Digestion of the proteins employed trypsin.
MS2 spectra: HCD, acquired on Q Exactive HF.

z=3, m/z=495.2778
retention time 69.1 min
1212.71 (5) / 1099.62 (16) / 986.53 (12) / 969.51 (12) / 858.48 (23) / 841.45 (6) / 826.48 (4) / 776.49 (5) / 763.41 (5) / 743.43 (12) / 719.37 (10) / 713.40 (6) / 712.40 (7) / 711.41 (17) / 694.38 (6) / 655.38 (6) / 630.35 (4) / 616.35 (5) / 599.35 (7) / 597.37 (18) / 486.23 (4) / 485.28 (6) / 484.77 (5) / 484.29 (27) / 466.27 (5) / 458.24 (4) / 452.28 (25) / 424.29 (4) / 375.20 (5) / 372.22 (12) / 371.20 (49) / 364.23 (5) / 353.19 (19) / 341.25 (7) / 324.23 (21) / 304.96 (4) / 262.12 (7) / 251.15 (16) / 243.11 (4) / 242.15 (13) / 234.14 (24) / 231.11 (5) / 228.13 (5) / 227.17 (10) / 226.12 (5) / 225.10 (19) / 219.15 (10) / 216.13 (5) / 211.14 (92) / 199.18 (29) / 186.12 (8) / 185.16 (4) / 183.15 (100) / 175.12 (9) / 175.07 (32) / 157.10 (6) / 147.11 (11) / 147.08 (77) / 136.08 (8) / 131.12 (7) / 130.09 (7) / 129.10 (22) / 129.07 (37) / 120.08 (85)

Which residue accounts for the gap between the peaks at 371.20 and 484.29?
For a gap of 113.09, the match is leucine or isoleucine (L/I), with residue mass 113.08.

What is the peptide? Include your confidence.
SSPLIQFNLLHSK - confident, 99%

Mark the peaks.
internal PL-CO = 183.15 | internal PL = 211.14 | immonium F = 120.08 | a2 = 147.08 | y3 = 371.20 | b2 = 175.07 | internal LI-CO = 199.18 | y4 = 484.29 | internal PLIQ = 452.28 | y2 = 234.14 | y7 = 858.48 | y1-H2O = 129.10 | internal PLI = 324.23 | internal HS = 225.10 | y3-H2O = 353.19 | y5 = 597.37 | y6 = 711.41 | y9 = 1099.62 | internal LH = 251.15 | internal IQ = 242.15 | y8 = 986.53 | y8-NH3 = 969.51 | y1 = 147.11 | internal LI = 227.17 | internal FN = 262.12 | internal PLIQF = 599.35 | y1-NH3 = 130.09 | y6-NH3 = 694.38 | y11^2 = 655.38 | internal PLIQFN = 713.40 | y7-NH3 = 841.45 | internal FNL = 375.20 | internal NL = 228.13 | y8-H2O^2 = 484.77 | y2-H2O = 216.13 | internal LLH = 364.23 | y4-H2O = 466.27 | y10 = 1212.71